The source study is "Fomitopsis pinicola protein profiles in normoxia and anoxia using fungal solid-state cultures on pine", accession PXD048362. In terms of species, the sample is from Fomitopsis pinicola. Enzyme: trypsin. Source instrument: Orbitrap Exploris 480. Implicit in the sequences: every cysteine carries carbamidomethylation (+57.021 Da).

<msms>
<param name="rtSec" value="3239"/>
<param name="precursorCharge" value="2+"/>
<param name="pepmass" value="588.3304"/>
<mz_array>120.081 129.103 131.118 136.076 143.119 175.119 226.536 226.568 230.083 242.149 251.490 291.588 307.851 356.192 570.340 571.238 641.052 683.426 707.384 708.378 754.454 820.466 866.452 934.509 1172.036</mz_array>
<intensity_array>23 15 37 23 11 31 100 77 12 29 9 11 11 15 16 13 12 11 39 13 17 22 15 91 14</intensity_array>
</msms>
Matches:
* LQNLQQYLR - 99%
Calculated monoisotopic mass: 1174.6459 Da
Error: +0.3 ppm
Matched intensity: 38%
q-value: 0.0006
From protein: Aminotransferase class I/classII large domain-containing protein (FOMPIDRAFT_156336, S8FWZ3)
Neutral mass: 1174.646 Da
Assigned peaks: 136.076 [Y immonium], 175.119 [y1], 242.149 [b2], 356.192 [b3], 707.384 [y5], 820.466 [y6], 934.509 [y7]